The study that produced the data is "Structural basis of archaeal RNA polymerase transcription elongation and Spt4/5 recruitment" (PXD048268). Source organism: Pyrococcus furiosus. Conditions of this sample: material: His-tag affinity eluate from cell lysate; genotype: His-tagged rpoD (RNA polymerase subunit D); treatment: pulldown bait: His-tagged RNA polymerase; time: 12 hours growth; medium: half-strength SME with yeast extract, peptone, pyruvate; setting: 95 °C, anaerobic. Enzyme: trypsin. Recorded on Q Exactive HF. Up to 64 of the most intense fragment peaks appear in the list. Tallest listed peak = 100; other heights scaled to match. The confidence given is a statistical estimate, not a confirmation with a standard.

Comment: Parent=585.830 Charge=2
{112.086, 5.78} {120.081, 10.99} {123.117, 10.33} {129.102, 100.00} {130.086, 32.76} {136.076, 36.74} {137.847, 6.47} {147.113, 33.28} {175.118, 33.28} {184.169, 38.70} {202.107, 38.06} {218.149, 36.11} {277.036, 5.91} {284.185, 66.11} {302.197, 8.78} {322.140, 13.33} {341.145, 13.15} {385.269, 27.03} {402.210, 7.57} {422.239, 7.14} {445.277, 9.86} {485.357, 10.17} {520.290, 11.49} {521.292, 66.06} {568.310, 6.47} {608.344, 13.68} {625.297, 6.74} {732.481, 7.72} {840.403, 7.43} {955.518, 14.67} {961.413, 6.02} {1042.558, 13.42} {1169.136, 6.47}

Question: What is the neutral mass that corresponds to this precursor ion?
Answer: Neutral mass: 1169.645 Da; formula: (m/z − 1.00728) × 2.

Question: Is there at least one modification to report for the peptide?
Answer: No modifications to list.

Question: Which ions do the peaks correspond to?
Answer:
mz,ion
129.102,y(1)-H2O
136.076,imm(Y)
218.149,y(2)
147.113,y(1)
130.086,y(1)-NH3
955.518,y(9)
608.344,y(6)
1042.558,y(10)
322.140,int. SAY
445.277,y(5)

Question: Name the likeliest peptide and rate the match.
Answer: KSAYIYGGIAK
Conf.: confident

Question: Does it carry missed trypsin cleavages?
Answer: The count is 1, after K1.

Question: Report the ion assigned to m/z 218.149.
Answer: It is y(2) at m/z 218.149: the last 2 residues (AK), charge 1+.

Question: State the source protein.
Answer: Beta-glucosidase (PF0442, E7FI48), residues 394 to 404.